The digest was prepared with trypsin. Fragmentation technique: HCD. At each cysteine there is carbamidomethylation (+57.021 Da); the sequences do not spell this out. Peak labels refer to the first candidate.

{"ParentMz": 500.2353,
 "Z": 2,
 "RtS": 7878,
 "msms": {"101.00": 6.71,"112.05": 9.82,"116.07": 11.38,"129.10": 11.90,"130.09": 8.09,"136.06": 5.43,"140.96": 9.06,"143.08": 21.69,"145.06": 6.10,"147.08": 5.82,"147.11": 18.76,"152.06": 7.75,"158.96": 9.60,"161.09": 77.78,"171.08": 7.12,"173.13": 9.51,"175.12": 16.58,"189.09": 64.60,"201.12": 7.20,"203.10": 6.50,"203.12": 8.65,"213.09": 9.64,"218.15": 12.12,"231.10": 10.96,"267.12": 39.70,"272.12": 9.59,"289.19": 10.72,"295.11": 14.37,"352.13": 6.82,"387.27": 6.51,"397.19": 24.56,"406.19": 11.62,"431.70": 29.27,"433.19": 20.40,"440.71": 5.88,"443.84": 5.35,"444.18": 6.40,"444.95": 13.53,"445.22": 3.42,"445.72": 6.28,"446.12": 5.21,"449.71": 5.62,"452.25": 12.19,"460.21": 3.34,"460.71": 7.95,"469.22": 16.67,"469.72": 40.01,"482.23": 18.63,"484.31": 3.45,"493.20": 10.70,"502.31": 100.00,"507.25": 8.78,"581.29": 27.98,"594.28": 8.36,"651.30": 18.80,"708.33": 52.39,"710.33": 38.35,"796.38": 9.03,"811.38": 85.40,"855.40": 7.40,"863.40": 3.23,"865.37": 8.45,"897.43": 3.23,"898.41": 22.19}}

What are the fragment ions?
129.10 [y(1)-H2O], 130.09 [y(1)-NH3], 143.08 [internal AA], 147.11 [y(1)], 161.09 [a(2)], 171.08 [b(2)-H2O], 189.09 [b(2)], 201.12 [y(2)-NH3], 203.10 [internal TQ(+0.98)-CO], 213.09 [internal TQ(+0.98)-H2O], 218.15 [y(2)], 231.10 [internal TQ(+0.98)], 272.12 [b(3)-H2O], 289.19 [y(3)], 397.19 [y(7)-H2O(2+)], 406.19 [y(7)(2+)], 440.71 [y(8)-H2O(2+)], 449.71 [y(8)(2+)], 452.25 [y(4)], 581.29 [y(5)], 710.33 [y(6)], 811.38 [y(7)], 898.41 [y(8)]

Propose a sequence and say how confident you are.
TSTQ(+0.98)EYAAK, probability 99%

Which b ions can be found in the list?
b2.

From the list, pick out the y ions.
y1, y2, y3, y4, y5, y6, y7 and y8.

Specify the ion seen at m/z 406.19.
The identity of the m/z 406.19 peak is y(7)(2+): the last 7 residues (TQEYAAK), charge 2+.

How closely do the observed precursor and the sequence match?
m/z (calc) = 500.2351; error = +0.4 ppm.